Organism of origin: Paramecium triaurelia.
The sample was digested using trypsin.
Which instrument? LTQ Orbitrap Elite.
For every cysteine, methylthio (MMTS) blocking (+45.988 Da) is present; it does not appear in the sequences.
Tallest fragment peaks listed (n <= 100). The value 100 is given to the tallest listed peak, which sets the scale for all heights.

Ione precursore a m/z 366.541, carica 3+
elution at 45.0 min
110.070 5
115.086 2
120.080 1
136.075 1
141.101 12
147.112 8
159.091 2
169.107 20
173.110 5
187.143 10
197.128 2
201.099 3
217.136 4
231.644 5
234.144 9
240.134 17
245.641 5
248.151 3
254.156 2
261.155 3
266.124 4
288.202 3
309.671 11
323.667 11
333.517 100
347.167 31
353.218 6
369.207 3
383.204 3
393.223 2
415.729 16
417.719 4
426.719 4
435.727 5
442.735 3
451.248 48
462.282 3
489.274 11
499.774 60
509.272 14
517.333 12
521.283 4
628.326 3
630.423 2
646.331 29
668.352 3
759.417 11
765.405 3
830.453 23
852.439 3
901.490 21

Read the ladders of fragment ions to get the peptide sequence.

Neutral precursor mass: 1096.601 Da, from m/z 366.541 at charge 3+.

y fragments, read from the C-terminus, starting with one water and one proton (19.018):
y1 147.112: +128.094 = K
y2 234.144: +87.032 = S
y4 509.272: +275.128 = possibly F + Q, or K + M(+15.99)
y5 646.331: +137.059 = H
y6 759.417: +113.086 = L/I
y7 830.453: +71.036 = A
y8 901.490: +71.037 = A
Going from the last y ion to the whole peptide (MH+): 196.12 = possibly P + V

So far the sequence reads [gap 196.12]AALH[gap 275.128]SK, with masses in place of the unread parts. L stands for leucine or isoleucine, which have the same mass.

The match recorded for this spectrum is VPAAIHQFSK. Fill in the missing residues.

196.12: VP, 196.121 by calculation
275.128: QF, 275.127 by calculation
The peptide's calculated mass is 1096.603 Da.

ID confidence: very high, 99%
Assignments: y(1)+ at 147.112; y(2)+ at 234.144; y(4)+ at 509.272; y(5)+ at 646.331; y(5)++ at 323.667; y(6)+ at 759.417; y(7)+ at 830.453; y(7)++ at 415.729; y(8)+ at 901.490; y(8)++ at 451.248; y(9)++ at 499.774; y(9)+++ at 333.517; b(2)+ at 197.128; y(5)-H2O+ at 628.326; y(8)-NH3++ at 442.735; int PAA at 240.134; int HQ at 266.124; int PAAI at 353.218; int AAIH at 393.223; immonium H at 110.070; immonium F at 120.080